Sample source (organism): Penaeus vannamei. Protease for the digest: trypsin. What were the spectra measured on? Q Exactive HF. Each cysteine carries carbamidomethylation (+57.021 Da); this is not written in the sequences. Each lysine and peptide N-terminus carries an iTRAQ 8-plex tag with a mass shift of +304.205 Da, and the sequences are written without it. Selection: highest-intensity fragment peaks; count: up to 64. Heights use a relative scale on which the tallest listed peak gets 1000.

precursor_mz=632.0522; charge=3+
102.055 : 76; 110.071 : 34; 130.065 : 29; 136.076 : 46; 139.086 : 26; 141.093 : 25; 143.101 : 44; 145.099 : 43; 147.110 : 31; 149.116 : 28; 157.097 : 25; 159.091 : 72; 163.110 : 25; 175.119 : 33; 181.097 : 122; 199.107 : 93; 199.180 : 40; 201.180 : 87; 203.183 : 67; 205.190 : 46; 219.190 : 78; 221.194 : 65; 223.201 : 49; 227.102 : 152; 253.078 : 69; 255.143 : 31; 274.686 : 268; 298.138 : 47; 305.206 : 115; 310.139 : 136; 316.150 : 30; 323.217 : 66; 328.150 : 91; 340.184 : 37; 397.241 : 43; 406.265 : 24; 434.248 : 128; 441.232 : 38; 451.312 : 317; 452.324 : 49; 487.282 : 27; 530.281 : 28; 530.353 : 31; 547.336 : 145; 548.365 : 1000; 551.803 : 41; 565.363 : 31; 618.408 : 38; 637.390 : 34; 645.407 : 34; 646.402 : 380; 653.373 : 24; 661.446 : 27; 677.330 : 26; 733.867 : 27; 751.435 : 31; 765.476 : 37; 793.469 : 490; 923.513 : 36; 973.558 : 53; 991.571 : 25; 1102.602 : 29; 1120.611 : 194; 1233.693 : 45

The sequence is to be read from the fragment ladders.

Precursor m/z 632.0522 at 3+ works out to 1893.135 Da neutral mass.

y series, reading in from the C-terminus, initial value water plus a proton (19.018):
y1 451.312: +432.294 = K(+304.21)
y2 548.365: +97.053 = P
y3 661.446: +113.081 = L/I
The whole peptide (MH+) lies 1232.70 above the last y ion, matching a gap (residues unknown)

b-ion ladder, read starting at the N-terminus, from a single proton (1.007):
b1 434.248: +433.241 = E with the terminal +304.21
b2 547.336: +113.088 = L/I
b3 646.402: +99.066 = V
b4 793.469: +147.067 = F
b6 991.571: +198.102 = possibly P + T (order not shown)
b7 1120.611: +129.040 = E
b8 1233.693: +113.082 = L/I
Subtract the last b ion from the whole peptide (MH+, less water): 642.44 = a gap (residues unknown)

Putting the steps together: ELVF<198.102>ELLPK. This is not a full sequence. Each L may be isoleucine.

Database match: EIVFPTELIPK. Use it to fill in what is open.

PT accounts for the 198.102 gap (calc. 198.100).
Whole peptide: calculated 1893.144 Da, measured 1893.135.

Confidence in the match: very strong, 99%
Fragment assignments: 451.312 y1; 548.365 y2; 274.686 y2^2; 661.446 y3; 434.248 b1; 547.336 b2; 646.402 b3; 793.469 b4; 991.571 b6; 1120.611 b7; 1233.693 b8; 530.353 y2-H2O; 973.558 b6-H2O; 1102.602 b7-H2O; 406.265 a1; 618.408 a3; 765.476 a4; 181.097 internal PT-H2O; 199.107 internal PT; 310.139 internal PTE-H2O; 328.150 internal PTE; 441.232 internal PTEL; 102.055 E immonium